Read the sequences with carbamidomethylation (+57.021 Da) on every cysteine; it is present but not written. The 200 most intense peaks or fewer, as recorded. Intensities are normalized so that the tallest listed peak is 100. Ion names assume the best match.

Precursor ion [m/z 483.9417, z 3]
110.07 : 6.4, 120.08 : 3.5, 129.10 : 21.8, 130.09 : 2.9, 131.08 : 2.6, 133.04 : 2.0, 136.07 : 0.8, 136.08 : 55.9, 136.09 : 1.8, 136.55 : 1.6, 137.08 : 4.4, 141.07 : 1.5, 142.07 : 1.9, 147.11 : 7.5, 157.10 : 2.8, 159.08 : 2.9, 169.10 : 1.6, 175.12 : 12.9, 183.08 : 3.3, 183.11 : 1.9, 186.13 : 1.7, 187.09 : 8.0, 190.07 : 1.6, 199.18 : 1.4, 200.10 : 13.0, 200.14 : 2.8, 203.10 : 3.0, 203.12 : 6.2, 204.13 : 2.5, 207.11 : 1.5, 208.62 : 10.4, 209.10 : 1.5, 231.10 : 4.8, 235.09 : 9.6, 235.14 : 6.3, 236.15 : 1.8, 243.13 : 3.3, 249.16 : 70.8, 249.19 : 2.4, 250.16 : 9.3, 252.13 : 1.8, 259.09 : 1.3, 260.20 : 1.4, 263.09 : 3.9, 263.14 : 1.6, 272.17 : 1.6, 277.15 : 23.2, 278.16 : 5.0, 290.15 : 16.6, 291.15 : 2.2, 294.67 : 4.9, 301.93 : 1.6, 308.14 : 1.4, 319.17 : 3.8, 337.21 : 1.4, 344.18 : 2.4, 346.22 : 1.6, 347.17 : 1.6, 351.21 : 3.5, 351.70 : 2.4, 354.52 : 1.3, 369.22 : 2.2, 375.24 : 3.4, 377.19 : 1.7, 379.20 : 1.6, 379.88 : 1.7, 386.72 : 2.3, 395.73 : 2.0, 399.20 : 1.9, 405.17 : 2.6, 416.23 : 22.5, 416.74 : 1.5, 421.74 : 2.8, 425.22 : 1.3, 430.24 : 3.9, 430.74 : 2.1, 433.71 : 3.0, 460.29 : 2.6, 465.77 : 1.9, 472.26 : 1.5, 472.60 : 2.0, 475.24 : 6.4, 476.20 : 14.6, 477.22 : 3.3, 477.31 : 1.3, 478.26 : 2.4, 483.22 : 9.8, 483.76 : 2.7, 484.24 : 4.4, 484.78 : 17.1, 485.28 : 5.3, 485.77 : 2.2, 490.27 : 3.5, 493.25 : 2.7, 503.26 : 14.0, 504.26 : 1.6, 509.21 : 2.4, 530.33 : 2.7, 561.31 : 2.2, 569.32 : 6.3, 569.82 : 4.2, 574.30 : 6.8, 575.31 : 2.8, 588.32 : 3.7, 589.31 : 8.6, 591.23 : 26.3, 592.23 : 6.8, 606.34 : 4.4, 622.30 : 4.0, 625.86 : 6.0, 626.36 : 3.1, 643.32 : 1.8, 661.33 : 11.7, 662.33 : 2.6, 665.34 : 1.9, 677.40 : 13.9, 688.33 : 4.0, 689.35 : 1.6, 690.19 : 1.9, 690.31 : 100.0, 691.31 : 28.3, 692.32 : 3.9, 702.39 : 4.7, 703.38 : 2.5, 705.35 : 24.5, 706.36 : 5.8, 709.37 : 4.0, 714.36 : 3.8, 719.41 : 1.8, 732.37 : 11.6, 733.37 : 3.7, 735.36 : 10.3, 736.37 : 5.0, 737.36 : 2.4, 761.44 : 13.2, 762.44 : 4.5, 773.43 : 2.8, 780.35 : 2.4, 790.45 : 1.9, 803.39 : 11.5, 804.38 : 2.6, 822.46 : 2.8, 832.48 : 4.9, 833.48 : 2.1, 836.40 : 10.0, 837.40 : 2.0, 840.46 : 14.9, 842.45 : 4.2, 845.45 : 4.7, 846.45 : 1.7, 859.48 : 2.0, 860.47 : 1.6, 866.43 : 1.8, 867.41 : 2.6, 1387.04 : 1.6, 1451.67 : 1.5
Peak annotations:
175.12 y(1) +R
272.17 y(2) +P
761.44 y(7)
832.48 y(8) +A
569.32 y(11)^2 +PAH
379.88 y(11)^3
625.86 y(12)^2 +L
200.10 b(2) +AQ
183.08 b(2)-17
478.26 parent-17^3
110.07 immonium H
569.82 y(11)^2 isotope
626.36 y(12)^2 isotope
762.44 y(7) isotope
833.48 y(8) isotope
Match: AQLPAHAPLAAHPR
Est. probability: 90%
Alternative assignments: none
PTMs: none | Formula: C65H104N22O16 | Matched intensity: 9% | Precursor neutral mass: 1448.803 Da

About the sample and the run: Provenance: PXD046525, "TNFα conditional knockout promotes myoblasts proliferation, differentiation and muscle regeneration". This one is from Mus musculus. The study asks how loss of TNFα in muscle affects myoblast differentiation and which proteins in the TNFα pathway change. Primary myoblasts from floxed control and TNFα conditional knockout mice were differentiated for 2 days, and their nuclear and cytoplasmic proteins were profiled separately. Recorded for this sample: material: primary myoblasts; genotype: floxed control (Tnf flox); time: 2 days differentiation; extract: nuclear protein fraction. The proteins had been digested by trypsin. Which instrument and fragmentation? Orbitrap Exploris 480 and HCD.